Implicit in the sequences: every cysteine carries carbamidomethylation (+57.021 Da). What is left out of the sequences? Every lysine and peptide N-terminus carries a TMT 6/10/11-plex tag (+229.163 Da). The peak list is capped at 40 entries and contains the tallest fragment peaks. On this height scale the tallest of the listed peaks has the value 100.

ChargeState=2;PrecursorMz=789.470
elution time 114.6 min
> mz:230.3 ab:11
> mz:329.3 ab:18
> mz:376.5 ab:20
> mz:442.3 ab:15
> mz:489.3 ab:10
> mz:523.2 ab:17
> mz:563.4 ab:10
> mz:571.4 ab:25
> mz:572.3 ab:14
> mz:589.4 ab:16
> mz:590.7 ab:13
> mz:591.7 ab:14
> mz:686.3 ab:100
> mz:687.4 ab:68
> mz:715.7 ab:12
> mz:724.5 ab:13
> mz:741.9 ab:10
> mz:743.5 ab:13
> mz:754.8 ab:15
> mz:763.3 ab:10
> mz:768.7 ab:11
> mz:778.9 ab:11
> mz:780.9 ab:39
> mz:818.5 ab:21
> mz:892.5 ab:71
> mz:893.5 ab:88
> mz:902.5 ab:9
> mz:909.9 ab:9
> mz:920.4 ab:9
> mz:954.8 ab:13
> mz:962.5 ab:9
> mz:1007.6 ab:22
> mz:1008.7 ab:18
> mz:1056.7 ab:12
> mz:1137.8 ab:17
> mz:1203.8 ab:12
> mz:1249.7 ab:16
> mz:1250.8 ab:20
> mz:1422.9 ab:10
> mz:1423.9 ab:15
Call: VIEDGVNVFK
ID confidence: confident
Modifications: only the fixed ones; Intensity explained: 39%; Protein's organism: Paratrimastix pyriformis; Neutral mass: 1576.925 Da; Order not fixed by the main ion series: V6-V8, F9-K10
What each peak is: 329.3: b1; 442.3: b2; 523.2: y2; 571.4: b3; 686.3: b4; 743.5: b5; 818.5: y5-NH3; 892.5: y6; 1007.6: y7; 1008.7: y7 isotope; 1249.7: y9

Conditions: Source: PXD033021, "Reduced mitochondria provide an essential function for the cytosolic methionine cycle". The sample under study is from Paratrimastix pyriformis. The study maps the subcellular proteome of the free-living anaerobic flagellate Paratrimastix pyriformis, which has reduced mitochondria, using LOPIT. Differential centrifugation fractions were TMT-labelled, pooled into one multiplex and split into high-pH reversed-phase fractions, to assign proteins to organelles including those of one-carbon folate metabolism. Sample details: material: cells; tmt channels: differential centrifugation subcellular fractions (LOPIT). Digest: trypsin. Spectra from Orbitrap Fusion, fragmentation method CID. The fragment scans are low resolution (about ±0.5 m/z).